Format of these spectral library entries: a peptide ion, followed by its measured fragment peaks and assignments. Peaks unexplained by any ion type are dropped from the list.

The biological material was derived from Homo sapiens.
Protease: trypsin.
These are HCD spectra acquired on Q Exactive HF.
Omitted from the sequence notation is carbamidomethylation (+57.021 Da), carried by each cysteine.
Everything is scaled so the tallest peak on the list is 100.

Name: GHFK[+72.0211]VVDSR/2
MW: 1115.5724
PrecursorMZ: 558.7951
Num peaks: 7
262.152 100 y2
342.155 26 b3
476.248 18 y4
542.263 25 b4
575.318 23 y5
775.440 34 y6
922.494 53 y7
Assignment confidence: highly likely, 90%